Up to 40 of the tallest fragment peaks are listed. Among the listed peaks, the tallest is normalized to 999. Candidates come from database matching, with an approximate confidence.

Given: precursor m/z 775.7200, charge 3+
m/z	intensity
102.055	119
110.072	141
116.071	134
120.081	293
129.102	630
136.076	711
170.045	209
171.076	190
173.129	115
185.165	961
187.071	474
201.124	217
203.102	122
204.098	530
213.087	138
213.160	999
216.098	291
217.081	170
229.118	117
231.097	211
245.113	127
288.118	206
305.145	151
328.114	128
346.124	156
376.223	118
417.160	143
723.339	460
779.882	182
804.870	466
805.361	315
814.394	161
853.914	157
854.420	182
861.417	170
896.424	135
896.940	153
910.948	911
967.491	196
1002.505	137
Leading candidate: IVYPWTQRHFSSFGNISTNA (confidence 90%)
PTMs: none
Calculated mass: 2324.1338 Da
Precursor mass error: +1.9 ppm
Matched intensity: 55%
Backbone bonds with an ion: 6 of 19
Peak labels: y2 (204.098) | y3 (305.145) | b2 (213.160) | b3 (376.223) | b15^2 (910.948) | b16^2 (967.491) | y2-NH3 (187.071) | y3-NH3 (288.118) | a2 (185.165) | int(IS-CO) (173.129) | int(IS) (201.124) | int(TN) (216.098) | Imm-H (110.072) | Imm-F (120.081) | Imm-Y (136.076)

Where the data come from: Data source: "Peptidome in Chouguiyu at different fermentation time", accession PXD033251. Sample origin: Siniperca chuatsi. The sample: material: fermented fish (Chouguiyu); treatment: spontaneous fermentation; time: 8 days fermentation; extract: peptide extract (0.01 M HCl, ethanol deproteinised). Undigested sample; no protease applied. Acquired on Q Exactive HF with HCD.